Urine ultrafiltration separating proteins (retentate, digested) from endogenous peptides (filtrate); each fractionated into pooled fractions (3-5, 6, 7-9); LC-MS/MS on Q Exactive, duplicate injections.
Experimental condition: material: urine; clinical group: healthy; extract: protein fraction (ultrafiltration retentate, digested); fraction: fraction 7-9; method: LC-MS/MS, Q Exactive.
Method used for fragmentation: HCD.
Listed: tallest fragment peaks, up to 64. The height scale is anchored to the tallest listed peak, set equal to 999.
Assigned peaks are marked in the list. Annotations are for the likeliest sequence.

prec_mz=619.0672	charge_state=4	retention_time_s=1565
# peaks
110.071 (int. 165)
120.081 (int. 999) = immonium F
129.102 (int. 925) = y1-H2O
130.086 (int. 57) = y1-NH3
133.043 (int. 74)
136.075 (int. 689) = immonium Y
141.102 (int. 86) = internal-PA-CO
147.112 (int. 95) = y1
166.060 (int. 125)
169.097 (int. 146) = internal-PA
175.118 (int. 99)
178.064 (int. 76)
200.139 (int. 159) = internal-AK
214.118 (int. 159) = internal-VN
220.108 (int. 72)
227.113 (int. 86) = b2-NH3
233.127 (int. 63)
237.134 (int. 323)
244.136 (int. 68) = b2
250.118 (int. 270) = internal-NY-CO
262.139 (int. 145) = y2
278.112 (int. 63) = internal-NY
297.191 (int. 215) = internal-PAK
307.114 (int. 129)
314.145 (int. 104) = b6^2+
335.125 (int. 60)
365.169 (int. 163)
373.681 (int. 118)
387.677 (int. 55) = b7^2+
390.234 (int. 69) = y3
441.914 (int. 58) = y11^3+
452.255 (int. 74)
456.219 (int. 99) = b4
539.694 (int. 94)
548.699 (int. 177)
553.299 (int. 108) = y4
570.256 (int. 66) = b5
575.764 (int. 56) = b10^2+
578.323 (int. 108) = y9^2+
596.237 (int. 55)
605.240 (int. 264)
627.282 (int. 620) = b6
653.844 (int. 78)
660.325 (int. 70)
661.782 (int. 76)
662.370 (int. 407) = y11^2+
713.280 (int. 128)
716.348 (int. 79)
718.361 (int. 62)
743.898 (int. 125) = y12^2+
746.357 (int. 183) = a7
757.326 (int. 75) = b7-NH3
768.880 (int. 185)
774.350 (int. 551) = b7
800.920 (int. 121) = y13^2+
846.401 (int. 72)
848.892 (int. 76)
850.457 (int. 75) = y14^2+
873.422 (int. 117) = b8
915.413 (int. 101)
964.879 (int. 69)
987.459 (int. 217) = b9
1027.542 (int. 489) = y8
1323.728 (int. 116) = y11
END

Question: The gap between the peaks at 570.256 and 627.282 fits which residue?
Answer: The gap is 57.026, which matches glycine (G), residue mass 57.021.

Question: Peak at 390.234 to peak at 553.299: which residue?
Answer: Subtraction gives 163.065, which matches the residue mass of tyrosine (Y) (163.063).

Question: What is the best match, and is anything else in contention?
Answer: SRPDNGFVNYPAKPTLYYKDK
Reliability: 0.99
Alternatives: none

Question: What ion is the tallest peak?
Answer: m/z 120.081 represents immonium F, namely the immonium ion of phenylalanine.

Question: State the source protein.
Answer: Beta-2-glycoprotein 1 (APOH, P02749), residues 209 to 229.

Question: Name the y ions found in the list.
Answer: y1, y2, y3, y4, y8, y9, y11, y12, y13 and y14.